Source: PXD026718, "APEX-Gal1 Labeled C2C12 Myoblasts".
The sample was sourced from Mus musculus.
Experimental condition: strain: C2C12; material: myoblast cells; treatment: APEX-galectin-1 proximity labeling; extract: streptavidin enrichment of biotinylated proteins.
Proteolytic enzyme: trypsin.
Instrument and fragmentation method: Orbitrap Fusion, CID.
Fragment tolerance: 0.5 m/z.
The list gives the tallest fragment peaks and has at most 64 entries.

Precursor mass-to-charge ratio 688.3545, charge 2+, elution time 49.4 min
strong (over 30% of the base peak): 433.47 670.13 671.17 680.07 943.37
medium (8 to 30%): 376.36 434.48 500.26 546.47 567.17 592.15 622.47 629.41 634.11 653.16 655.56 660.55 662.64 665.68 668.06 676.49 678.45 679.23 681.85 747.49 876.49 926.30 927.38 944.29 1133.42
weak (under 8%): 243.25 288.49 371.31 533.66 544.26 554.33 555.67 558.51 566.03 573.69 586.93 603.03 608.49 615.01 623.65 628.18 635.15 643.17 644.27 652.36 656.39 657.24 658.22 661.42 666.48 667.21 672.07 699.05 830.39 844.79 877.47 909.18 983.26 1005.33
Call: NQQEESNIGK(+229.16) (prob. 99%)
Mods: a TMT 6/10/11-plex tag on K10; Matched intensity: 40%; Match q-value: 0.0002; Source protein: Atrial natriuretic peptide receptor 3 (Npr3, P70180); Protein positions: 511-520; Precursor neutral mass: 1374.694 Da
Ions assigned: 433.47: y2 | 943.37: b8 | 679.23: precursor-H2O++ | 376.36: y1 | 434.48: y2 13C | 660.55: y4 | 876.49: y6 | 747.49: y5 | 546.47: y3 | 944.29: b8 13C | 629.41: b5 | 500.26: b4 | 622.47: y9-H2O++ | 661.42: y4 13C | 877.47: y6 13C | 371.31: b3 | 830.39: b7 | 243.25: b2